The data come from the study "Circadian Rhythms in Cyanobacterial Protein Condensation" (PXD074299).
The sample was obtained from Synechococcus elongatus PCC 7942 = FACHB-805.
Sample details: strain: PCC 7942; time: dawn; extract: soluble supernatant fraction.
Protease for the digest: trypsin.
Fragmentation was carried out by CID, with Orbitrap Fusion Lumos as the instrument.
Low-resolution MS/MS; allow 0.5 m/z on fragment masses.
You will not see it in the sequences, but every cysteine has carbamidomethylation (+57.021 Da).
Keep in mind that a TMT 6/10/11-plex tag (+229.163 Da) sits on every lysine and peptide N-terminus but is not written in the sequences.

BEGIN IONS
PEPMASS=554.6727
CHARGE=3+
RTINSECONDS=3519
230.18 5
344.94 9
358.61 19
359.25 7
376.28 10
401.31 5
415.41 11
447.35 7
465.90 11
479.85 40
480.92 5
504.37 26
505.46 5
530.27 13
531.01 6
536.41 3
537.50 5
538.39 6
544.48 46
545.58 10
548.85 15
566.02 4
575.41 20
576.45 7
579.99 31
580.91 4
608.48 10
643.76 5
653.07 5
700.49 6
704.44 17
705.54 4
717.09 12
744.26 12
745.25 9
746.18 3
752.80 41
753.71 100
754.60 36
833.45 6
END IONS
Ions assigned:
mz,ion
376.28,y1
415.41,b3^2+
447.35,y2
479.85,b4^2+
504.37,y3
505.46,y3 isotope
538.39,y8^2+
544.48,b5^2+
548.85,precursor-H2O^3+
575.41,y4
576.45,y4 isotope
579.99,b6^2+
608.48,b7^2+
704.44,y5
705.54,y5 isotope
833.45,y6
First choice: KELEEAGAK (almost certain, 99%)
PTMs: only the fixed ones
Elemental formula: C65[13C]12H131N14[15N]3O22
Theoretical neutral mass: 1660.9968 Da
Explained intensity: 44%
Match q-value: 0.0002
Measured neutral mass: 1660.996 Da